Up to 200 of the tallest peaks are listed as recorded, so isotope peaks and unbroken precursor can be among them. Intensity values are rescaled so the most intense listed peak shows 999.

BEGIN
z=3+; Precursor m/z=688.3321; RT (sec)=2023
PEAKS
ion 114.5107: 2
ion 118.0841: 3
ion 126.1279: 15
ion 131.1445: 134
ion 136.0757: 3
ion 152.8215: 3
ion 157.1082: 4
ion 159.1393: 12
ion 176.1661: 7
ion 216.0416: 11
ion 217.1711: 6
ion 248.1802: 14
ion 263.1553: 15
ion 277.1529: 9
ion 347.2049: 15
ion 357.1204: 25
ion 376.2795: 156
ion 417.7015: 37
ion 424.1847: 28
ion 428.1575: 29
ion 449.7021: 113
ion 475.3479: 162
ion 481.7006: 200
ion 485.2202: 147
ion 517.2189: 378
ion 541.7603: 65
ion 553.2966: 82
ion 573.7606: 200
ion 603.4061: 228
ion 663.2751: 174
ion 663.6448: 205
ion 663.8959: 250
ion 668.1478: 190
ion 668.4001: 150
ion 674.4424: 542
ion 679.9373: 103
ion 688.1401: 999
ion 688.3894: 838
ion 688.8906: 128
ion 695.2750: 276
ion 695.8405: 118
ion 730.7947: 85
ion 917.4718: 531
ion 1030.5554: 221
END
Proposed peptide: [TMT6plex]-EGHM[Oxidation]M[Oxidation]DALY[Phospho]AQVK[TMT6plex]
Confidence in the match: 99%
Formula: C80[13C]8H142N19[15N]2O29PS2
Calculated mass: 2061.9670 Da
Intensity explained: 48%
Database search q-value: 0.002
From protein: Partitioning defective 3 homolog (PARD3, Q8TEW0)
Protein's organism: Homo sapiens
Neutral mass: 2061.974 Da
Order not fixed by the main ion series: E1-H3
Peak assignments:
376.2795 → y1 +K[TMT6plex]
475.3479 → y2 +V
603.4061 → y3 +Q
674.4424 → y4 +A
917.4718 → y5 +Y[Phospho]
1030.5554 → y6 +L
553.2966 → b3 +[TMT6plex]-EGH
277.1529 → b3 2+
424.1847 → b5 2+ +M[Oxidation]M[Oxidation]
481.7006 → b6 2+ +D
517.2189 → b7 2+ +A
573.7606 → b8 2+ +L
695.2750 → b9 2+ +Y[Phospho]
730.7947 → b10 2+ +A
357.1204 → internal LY[Phospho]
428.1575 → internal ALY[Phospho]
136.0757 → immonium Y
216.0416 → immonium Y(ph)
126.1279 → reporter ion
131.1445 → reporter ion

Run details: The biological source of the sample is Homo sapiens. Experimental condition: material: KRAS G12C lung cancer cell lines; genotype: KRAS G12C; extract: phosphotyrosine peptide enrichment (anti-pY-1000 and IMAC). The proteins had been digested by trypsin. Recorded on Q Exactive.